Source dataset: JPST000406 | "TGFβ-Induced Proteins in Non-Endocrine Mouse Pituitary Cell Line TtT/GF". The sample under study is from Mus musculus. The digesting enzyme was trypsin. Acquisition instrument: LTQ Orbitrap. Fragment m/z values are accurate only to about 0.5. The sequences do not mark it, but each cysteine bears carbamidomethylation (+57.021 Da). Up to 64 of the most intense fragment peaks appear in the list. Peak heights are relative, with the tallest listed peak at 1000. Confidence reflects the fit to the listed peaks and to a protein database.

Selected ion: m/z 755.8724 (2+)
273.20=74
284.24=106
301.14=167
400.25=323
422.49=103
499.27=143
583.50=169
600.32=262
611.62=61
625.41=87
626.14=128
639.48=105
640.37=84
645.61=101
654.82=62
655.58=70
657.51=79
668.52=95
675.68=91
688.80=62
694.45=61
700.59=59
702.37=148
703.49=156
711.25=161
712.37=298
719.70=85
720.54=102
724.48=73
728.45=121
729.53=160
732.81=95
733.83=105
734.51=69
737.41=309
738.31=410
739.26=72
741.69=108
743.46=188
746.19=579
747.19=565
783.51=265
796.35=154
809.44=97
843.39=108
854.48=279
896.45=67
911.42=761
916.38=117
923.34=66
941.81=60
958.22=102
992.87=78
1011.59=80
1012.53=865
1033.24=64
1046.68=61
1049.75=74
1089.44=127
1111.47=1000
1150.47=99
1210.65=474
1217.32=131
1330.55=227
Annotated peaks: 783.51 [y6], 854.48 [y7 +A], 911.42 [y8 +G], 1012.53 [y9 +T], 1111.47 [y10 +V], 1210.65 [y11 +V], 301.14 [b2 +NW], 400.25 [b3 +V], 499.27 [b4 +V], 600.32 [b5 +T], 657.51 [b6 +G], 728.45 [b7 +A], 843.39 [b8 +D], 1089.44 [b10 +DM], 1330.55 [b12 +QI], 284.24 [b2-NH3], 273.20 [a2]
Call: NWVVTGADDMQIR[Label:13C(6)]
Certainty: 99%
Elemental formula: C58[13C]6H101N19O21S
Monoisotopic mass: 1509.7341 Da
Share of listed intensity explained: 46%
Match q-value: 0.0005
Organism: Mus musculus
Precursor neutral mass: 1509.730 Da
Residues the ladder does not order: N1-W2, D9-M10, Q11-I12